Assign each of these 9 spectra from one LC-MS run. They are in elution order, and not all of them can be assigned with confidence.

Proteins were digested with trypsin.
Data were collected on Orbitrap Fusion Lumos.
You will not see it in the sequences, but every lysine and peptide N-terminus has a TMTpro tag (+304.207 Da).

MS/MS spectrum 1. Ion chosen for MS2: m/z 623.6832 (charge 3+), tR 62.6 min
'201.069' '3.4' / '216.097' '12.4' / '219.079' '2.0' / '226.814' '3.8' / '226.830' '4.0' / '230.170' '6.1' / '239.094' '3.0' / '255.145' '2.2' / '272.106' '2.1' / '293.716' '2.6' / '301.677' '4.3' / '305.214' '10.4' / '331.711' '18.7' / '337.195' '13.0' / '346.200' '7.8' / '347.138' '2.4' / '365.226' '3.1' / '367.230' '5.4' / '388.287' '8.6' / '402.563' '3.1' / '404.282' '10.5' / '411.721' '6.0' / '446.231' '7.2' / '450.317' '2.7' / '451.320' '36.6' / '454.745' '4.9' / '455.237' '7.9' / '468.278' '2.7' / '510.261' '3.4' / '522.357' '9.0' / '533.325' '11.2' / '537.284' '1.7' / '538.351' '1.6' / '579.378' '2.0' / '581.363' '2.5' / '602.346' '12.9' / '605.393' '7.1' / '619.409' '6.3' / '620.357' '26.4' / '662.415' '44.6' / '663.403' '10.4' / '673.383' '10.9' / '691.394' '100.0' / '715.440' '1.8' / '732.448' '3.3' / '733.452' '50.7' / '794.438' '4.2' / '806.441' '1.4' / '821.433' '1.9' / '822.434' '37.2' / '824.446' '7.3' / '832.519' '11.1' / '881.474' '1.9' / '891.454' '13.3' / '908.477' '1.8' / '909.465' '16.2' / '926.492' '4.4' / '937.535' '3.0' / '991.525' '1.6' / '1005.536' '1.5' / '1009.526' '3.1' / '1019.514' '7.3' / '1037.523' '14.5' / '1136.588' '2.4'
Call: VESAMSQVAGT(-18.01)AK
Est. probability: 0.90
Next best: -
Calculated monoisotopic mass: 1868.0323 Da
Residues the ladder does not order: none
Assignments: int(MS-H2O) (201.069) | int(SQ) (216.097) | int(MS) (219.079) | tag ion (305.214) | y4^2 (331.711) | int(MSQ) (347.138) | y5^2 (367.230) | b1 (404.282) | y1 (451.320) | y2 (522.357) | b2 (533.325) | b3-H2O (602.346) | y3 (605.393) | b3 (620.357) | y4 (662.415) | a4 (663.403) | b4-H2O (673.383) | b4 (691.394) | y5-H2O (715.440) | y5 (733.452) | a5 (794.438) | b5 (822.434) | y6 (832.519) | a6 (881.474) | b6-H2O (891.454) | b6 (909.465) | a7 (1009.526) | b7-H2O (1019.514) | b7 (1037.523) | b8 (1136.588)

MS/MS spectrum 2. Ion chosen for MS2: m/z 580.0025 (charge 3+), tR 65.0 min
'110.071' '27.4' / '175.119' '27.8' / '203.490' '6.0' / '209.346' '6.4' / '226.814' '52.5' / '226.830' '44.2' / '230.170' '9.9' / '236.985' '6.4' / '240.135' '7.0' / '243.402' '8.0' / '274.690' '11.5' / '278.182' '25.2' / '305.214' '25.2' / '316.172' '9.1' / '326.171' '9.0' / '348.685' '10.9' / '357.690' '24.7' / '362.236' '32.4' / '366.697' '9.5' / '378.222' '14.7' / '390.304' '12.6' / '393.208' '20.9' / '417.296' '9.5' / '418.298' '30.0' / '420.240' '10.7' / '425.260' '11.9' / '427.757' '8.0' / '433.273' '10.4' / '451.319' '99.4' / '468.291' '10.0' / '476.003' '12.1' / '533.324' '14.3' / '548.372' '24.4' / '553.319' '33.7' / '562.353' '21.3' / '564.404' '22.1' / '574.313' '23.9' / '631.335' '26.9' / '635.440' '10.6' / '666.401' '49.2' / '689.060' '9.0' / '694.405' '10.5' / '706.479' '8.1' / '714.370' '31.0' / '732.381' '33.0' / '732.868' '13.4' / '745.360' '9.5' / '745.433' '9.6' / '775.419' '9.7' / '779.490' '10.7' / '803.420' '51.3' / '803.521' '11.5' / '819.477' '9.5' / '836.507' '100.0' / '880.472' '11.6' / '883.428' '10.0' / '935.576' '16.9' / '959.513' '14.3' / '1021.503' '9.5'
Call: GPN(+0.98)GTAVGLLQLHR
Est. probability: 0.50
Next best: GPN(+0.98)GTAVGILQLHR (0.50)
Mass alone cannot separate the I and L versions.
Assignments, assuming the first: imm(H) (110.071) | y1 (175.119) | tag ion (305.214) | b1 (362.236) | y3 (425.260) | y8^2 (468.291) | y4 (553.319) | b3 (574.313) | b4 (631.335) | y5 (666.401) | b5-H2O (714.370) | b5 (732.381) | y6 (779.490) | b6 (803.420) | y7-NH3 (819.477) | y7 (836.507) | y8 (935.576) | b8 (959.513)

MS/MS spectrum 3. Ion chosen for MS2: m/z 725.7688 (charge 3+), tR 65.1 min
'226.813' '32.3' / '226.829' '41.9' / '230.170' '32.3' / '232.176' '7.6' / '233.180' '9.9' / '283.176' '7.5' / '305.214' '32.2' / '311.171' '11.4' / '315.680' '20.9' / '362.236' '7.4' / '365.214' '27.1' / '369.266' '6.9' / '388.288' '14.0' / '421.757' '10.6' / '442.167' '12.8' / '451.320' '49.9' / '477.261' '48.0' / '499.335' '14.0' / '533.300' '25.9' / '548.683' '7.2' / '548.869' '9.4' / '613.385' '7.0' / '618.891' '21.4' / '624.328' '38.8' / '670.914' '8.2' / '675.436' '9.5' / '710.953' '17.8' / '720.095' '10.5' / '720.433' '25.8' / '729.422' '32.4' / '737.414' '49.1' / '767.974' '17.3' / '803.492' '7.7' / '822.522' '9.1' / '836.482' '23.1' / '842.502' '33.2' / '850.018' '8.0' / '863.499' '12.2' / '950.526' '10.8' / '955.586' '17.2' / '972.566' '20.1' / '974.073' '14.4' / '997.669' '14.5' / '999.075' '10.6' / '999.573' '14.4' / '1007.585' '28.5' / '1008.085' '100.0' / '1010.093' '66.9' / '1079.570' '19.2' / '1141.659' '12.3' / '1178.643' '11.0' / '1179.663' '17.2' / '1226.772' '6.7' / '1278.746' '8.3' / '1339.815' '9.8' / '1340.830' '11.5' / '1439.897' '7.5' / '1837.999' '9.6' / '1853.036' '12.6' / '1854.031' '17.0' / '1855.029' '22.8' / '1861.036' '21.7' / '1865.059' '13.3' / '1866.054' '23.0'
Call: GDFIVNQ(+0.98)VNKK
Est. probability: 0.98
Next best: -
Calculated monoisotopic mass: 2174.2881 Da
Residues the ladder does not order: N9-K10
Assignments: tag ion (305.214) | b1 (362.236) | y1 (451.320) | b2 (477.261) | y3^2 (499.335) | y4^2 (548.869) | y5^2 (613.385) | b3 (624.328) | prec-NH3^3 (720.095) | prec-NH3^3 isotope (720.433) | b4 (737.414) | y8-NH3^2 (767.974) | b5 (836.482) | y9^2 (850.018) | b6 (950.526) | y3 (997.669) | b7 (1079.570) | b8 (1178.643) | y6 (1339.815)

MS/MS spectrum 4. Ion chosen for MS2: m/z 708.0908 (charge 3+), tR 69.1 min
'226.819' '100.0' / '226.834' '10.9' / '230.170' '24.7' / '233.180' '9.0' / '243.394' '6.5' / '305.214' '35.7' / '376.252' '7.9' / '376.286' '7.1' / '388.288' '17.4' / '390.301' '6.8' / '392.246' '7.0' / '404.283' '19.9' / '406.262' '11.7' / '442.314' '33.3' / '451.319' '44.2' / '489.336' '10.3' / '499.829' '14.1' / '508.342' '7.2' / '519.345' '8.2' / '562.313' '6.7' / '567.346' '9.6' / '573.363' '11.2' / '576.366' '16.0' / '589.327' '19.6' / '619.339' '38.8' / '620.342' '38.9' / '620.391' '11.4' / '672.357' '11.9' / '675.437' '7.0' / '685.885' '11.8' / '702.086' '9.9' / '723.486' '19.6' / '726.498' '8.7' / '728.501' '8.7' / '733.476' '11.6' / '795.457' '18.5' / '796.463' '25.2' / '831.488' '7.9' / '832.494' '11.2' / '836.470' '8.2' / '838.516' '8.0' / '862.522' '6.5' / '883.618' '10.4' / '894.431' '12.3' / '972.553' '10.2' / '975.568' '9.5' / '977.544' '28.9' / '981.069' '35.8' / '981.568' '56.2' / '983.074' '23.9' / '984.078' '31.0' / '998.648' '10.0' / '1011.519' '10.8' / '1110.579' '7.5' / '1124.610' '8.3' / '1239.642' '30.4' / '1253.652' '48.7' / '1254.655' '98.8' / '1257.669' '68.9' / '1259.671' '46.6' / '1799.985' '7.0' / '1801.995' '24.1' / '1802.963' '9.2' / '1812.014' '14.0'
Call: TITLEDFN(+0.98)KK
Est. probability: 0.99
Next best: -
Calculated monoisotopic mass: 2121.2503 Da
Residues the ladder does not order: none
Assignments: tag ion (305.214) | b1 (406.262) | y2^2 (442.314) | y1 (451.319) | y3^2 (499.829) | b2 (519.345) | y4^2 (573.363) | b3 (620.391) | prec-H2O^3 (702.086) | b4 (733.476) | b9^2 (836.470) | b5 (862.522) | y2 (883.618) | b6 (977.544) | y3 (998.648) | b7 (1124.610) | b8 (1239.642)

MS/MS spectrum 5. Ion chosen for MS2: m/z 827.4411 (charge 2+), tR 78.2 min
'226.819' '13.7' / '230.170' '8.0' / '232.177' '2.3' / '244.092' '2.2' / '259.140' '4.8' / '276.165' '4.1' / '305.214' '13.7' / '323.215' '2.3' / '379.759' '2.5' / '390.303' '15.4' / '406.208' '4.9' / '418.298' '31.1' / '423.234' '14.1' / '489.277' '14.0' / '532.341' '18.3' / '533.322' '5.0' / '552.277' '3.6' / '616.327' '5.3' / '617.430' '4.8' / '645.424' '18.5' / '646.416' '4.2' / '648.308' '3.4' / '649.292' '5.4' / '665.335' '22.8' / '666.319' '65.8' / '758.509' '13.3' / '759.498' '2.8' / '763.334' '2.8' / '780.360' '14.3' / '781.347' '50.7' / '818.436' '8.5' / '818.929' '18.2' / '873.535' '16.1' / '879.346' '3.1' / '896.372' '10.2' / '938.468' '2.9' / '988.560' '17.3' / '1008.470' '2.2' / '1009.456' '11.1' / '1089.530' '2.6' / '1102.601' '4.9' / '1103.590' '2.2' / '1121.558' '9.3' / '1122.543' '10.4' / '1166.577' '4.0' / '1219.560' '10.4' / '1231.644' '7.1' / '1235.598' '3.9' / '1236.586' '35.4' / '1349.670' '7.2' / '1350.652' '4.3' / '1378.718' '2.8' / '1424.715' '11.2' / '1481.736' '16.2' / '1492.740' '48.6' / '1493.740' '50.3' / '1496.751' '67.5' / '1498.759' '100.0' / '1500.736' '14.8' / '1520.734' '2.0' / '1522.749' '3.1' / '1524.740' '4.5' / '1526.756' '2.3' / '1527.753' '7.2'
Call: INLLDDNQ(+0.98)FTR
Est. probability: 0.99
Next best: -
Calculated monoisotopic mass: 1652.8694 Da
Residues the ladder does not order: T10-R11
Assignments: int(NQ(+0.98)) (244.092) | y2-NH3 (259.140) | y2 (276.165) | tag ion (305.214) | a1 (390.303) | y3-NH3 (406.208) | b1 (418.298) | y3 (423.234) | b2 (532.341) | y4 (552.277) | a3 (617.430) | b3 (645.424) | y5-H2O (648.308) | y5-NH3 (649.292) | y5 (666.319) | b4 (758.509) | y6-H2O (763.334) | y6 (781.347) | prec-H2O^2 (818.436) | prec-NH3^2 (818.929) | b5 (873.535) | y7-NH3 (879.346) | y7 (896.372) | b6 (988.560) | y8 (1009.456) | b7 (1102.601) | y9 (1122.543) | y10-NH3 (1219.560) | b8 (1231.644) | y10 (1236.586) | b9 (1378.718)

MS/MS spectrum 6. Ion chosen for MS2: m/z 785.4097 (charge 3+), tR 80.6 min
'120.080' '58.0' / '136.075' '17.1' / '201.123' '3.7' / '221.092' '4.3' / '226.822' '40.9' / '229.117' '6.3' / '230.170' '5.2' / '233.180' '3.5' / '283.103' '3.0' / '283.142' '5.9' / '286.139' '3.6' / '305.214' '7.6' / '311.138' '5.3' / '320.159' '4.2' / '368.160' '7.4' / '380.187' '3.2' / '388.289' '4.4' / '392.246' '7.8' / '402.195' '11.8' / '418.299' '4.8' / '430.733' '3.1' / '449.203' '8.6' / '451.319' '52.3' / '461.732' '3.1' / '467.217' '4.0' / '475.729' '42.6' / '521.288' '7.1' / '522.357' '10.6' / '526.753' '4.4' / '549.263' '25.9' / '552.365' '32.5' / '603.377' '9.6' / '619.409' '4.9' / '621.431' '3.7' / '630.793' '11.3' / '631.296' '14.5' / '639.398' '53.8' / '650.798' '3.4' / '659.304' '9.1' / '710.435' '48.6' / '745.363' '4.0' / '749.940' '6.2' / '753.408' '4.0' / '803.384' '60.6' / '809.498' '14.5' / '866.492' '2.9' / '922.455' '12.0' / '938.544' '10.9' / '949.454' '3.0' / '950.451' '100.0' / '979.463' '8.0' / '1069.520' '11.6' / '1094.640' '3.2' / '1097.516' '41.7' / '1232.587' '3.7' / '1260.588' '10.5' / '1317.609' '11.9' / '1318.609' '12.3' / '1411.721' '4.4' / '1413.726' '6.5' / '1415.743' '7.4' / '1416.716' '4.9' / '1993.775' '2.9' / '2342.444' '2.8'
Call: SEE(-18.01)GNFFYGVEVASTK
Est. probability: 0.85
Next best: -
Calculated monoisotopic mass: 2353.2087 Da
Residues the ladder does not order: E3-N5
Assignments: imm(F) (120.080) | imm(Y) (136.075) | int(VE-CO) (201.123) | int(YG) (221.092) | int(VE) (229.117) | int(E(-18.01)GN) (283.103) | int(FY-CO) (283.142) | int(GVE) (286.139) | tag ion (305.214) | int(FY) (311.138) | int(YGV) (320.159) | int(FYG) (368.160) | b1 (392.246) | int(YGVE) (449.203) | y1 (451.319) | b2 (521.288) | y2 (552.365) | y3 (639.398) | y4 (710.435) | b5 (803.384) | y5 (809.498) | a6 (922.455) | y6 (938.544) | b6 (950.451) | a7 (1069.520) | y8 (1094.640) | b7 (1097.516) | a8 (1232.587) | b8 (1260.588) | b9 (1317.609) | b9 isotope (1318.609)

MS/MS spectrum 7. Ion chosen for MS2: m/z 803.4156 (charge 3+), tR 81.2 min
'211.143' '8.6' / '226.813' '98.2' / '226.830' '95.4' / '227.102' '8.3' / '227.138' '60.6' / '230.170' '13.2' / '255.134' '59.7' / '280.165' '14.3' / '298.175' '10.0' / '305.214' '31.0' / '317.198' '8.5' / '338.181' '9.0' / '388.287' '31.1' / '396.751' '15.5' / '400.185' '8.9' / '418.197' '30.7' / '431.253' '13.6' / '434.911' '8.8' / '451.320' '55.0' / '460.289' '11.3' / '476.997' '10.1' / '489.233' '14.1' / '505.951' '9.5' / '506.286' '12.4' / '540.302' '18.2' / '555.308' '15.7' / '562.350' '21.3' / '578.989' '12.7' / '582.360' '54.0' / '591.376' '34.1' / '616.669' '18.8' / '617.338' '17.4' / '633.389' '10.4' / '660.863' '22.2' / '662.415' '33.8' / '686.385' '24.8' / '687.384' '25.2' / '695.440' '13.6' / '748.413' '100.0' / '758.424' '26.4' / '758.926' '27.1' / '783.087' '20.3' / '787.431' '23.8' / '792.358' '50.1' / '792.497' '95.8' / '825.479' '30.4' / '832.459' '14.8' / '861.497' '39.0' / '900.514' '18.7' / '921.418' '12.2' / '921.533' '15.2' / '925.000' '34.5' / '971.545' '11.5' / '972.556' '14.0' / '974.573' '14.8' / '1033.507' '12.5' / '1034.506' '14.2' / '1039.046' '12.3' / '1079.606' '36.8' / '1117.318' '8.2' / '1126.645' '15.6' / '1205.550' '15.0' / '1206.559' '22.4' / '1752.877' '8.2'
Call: GSLADILTQGN(+0.98)LQPNNEYR
Est. probability: 0.75
Next best: GSLADILTQGNLQ(+0.98)PNNEYR (0.25)
Too few site-determining ions to place the modification firmly.
Assignments, assuming the first: tag ion (305.214) | y2 (338.181) | b2-H2O (431.253) | b3 (562.350) | b4 (633.389) | b5 (748.413) | y6 (792.358) | b6 (861.497) | b7 (974.573) | y8 (1033.507) | y8 isotope (1034.506) | y10 (1205.550) | y10 isotope (1206.559)

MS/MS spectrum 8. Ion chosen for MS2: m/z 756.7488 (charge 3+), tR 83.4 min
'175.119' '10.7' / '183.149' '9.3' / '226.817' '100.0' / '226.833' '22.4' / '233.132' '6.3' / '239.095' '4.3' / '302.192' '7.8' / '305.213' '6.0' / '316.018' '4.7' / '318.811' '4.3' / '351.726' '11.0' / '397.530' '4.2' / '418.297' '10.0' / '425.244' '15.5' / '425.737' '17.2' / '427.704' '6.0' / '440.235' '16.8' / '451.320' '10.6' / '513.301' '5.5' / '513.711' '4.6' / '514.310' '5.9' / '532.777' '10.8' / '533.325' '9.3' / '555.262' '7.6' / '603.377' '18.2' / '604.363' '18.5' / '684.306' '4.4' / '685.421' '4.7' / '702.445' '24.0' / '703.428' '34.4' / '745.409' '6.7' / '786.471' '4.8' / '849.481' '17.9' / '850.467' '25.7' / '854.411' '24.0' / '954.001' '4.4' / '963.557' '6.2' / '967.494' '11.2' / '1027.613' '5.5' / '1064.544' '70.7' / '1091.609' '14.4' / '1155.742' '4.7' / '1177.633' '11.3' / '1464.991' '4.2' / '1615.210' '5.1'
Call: LN(+0.98)AVM(+15.99)IQIPIGLEDQHR
Est. probability: 0.85
Next best: LNAVM(+15.99)IQ(+0.98)IPIGLEDQHR (0.10)
Too few site-determining ions to place the modification firmly.
Calculated monoisotopic mass: 2267.2268 Da
Residues the ladder does not order: G11-L12, Q15-H16
Assignments, assuming the first: y1 (175.119) | tag ion (305.213) | b1 (418.297) | y7^2 (427.704) | y3 (440.235) | y9^2 (532.777) | b2 (533.325) | y4 (555.262) | b3 (604.363) | y5 (684.306) | b4-H2O (685.421) | b4 (703.428) | b5-CH4SO (786.471) | b5 (850.467) | y7 (854.411) | b6 (963.557) | y8 (967.494) | b7-CH4SO (1027.613) | y9 (1064.544) | b7 (1091.609) | y10 (1177.633)

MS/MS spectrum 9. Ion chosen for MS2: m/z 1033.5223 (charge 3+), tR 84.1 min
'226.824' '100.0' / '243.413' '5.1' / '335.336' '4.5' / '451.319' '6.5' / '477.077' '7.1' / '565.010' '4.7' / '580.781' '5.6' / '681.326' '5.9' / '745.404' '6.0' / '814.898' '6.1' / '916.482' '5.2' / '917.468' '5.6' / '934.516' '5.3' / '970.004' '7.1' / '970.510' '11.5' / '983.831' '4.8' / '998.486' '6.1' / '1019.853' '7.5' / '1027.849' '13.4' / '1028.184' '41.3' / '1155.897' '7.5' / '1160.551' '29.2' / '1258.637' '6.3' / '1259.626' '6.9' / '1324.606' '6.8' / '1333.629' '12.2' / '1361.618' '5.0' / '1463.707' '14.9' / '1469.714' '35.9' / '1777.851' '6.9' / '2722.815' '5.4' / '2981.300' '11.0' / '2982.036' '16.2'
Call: YRYEEDNSPLGVIGSFTYTEK + a sodium ion in place of a proton (+21.982 Da) (site open)
Est. probability: 0.40
Next best: -
Assignments: y1 (451.319) | b6^2 (580.781) | b8^2 (681.326) | b11^2 (814.898) | b4 (916.482) | y15^2 (970.004) | y15^2 isotope (970.510) | prec-NH3^3 (1027.849) | prec-NH3^3 isotope (1028.184) | b6 (1160.551) | y8 (1258.637) | b20^2 (1324.606) | a8 (1333.629) | b8 (1361.618)